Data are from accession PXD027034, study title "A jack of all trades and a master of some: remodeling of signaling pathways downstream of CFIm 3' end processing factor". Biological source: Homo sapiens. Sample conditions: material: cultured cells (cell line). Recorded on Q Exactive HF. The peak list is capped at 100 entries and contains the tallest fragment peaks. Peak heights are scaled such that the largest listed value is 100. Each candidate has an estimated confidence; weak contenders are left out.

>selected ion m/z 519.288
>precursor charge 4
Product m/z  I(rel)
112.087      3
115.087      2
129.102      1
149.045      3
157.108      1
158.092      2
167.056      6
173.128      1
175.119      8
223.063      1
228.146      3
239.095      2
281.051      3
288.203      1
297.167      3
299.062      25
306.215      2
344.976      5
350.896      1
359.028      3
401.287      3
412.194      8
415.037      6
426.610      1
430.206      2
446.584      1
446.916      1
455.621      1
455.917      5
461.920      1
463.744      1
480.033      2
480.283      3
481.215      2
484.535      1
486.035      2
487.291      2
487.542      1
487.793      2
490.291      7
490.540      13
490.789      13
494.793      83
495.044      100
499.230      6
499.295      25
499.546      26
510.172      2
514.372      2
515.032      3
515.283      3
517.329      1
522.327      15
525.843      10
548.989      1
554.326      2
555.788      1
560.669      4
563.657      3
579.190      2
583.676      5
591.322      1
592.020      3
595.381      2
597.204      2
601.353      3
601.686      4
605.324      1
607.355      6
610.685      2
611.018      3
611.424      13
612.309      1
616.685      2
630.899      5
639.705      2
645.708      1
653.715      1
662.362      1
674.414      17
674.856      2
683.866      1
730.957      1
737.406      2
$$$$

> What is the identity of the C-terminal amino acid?
Residue: arginine (R).

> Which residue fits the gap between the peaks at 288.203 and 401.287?
The spacing comes out at 113.084. That corresponds to leucine or isoleucine (L/I), residue mass 113.084.

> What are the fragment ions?
- y(1) +R, 175.119
- y(2) +L, 288.203
- y(3) +L, 401.287
- y(4) +L, 514.372
- y(5) +P, 611.424
- y(5)^2, 306.215
- y(9)^2, 525.843
- y(9)^3, 350.896
- y(11)^3 +AR, 426.610
- y(12)^3 +S, 455.621
- y(14)^3 +SL, 522.327
- y(15)^3 +D, 560.669
- b(2) +RA, 228.146
- b(4) +S[Phospho]D, 510.172
- b(5) +S, 597.204
- y(1)-H2O, 157.108
- y(1)-NH3, 158.092
- y(9)-NH3^2, 517.329
- y(10)-NH3^2, 595.381
- y(11)-NH3^2, 630.899
- y(12)-NH3^2, 674.414
- y(13)-NH3^2, 730.957
- b(3)-H3PO4, 297.167
- b(4)-H3PO4, 412.194
- b(5)-H3PO4, 499.230
- b(5)-H2O, 579.190
- b(6)-H3PO4, 612.309
- b(9)-H3PO4^2, 463.744
- b(11)-H3PO4^2, 555.788
- b(12)-H3PO4^2, 605.324
- precursor-H3PO4^4, 494.793
- precursor-NH3^4, 515.032
- imm. R-NH3, 112.087
- precursor-H3PO4^4 iso1, 495.044
- precursor-NH3^4 iso1, 515.283

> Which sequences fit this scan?
RAS[Phospho]DSLSARPSVRPLLLR
Confidence: 0.90
Lower-ranked matches: RASDS[Phospho]LSARPSVRPLLLR (prob. 0.10)

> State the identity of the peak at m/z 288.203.
For m/z 288.203, the assignment is y(2): the last 2 residues (LR), charge 1+.